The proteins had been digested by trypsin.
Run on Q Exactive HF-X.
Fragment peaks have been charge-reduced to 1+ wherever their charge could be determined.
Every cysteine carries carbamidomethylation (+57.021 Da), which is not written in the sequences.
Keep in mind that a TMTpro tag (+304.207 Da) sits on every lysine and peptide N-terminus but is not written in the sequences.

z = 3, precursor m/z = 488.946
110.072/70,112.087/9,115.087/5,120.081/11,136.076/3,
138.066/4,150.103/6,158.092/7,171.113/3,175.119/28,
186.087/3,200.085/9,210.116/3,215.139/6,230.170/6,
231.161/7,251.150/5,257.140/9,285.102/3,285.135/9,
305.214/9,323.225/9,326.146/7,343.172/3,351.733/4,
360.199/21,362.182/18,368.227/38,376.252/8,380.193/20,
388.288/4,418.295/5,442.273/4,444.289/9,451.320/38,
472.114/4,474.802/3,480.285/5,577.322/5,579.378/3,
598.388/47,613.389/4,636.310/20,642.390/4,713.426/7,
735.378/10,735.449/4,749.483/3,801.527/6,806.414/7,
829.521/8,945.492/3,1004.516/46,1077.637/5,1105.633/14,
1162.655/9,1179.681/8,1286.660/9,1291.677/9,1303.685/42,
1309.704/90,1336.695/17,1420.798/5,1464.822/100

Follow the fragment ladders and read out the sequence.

A precursor at m/z 488.946 with charge 3+ means a neutral mass of 1463.816 Da.

Stepping through the y ions from the C-terminus, beginning from water plus a proton (19.018):
y1 175.119: +156.101 = R
y3 360.199: +185.080 = tentatively A + N, or G + Q, order unknown
y5 636.310: +276.111 = tentatively E + F, order unknown
y6 735.378: +99.068 = V
y7 806.414: +71.036 = A
y9 1004.516: +198.102 = tentatively P + T, order unknown
Beyond the last y ion, up to the whole peptide (MH+): 460.31 = R with the terminal +304.21

b ladder, read from the N-terminal end, beginning with a proton (1.007):
b(n) 829.521: +828.514 = a stretch that the mass alone does not identify
b(n) 1105.633: +276.112 = tentatively E + F, order unknown
b(n) 1162.655: +57.022 = G
The gap from the last b ion to the whole peptide (MH+, less water) is 284.16, which corresponds to tentatively Q + R, order unknown

Given the precursor mass, the b ion at 1162.655 and the y ion at 175.119 break bonds that are 128.06 apart: Q

Sequence with mass gaps: R[gap 198.102]AV[gap 276.112]GQR.

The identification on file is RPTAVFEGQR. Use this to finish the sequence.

198.102 Da is PT, whose residues add up to 198.100.
276.112 Da is FE, whose residues add up to 276.111.
The peptide's calculated mass is 1463.817 Da.

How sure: almost certain
Identified fragments: 112.087 -> R-17 immonium; 120.081 -> F immonium; 158.092 -> y1-17; 175.119 -> y1; 231.161 -> b1^2; 305.214 -> cleaved tag; 343.172 -> y3-17; 360.199 -> y3; 480.285 -> b6-17^2; 636.310 -> y5; 642.390 -> b3-17; 713.426 -> b4-17; 735.378 -> y6; 801.527 -> a5; 806.414 -> y7; 829.521 -> b5; 1004.516 -> y9; 1077.637 -> a7; 1105.633 -> b7; 1162.655 -> b8; 1464.822 -> precursor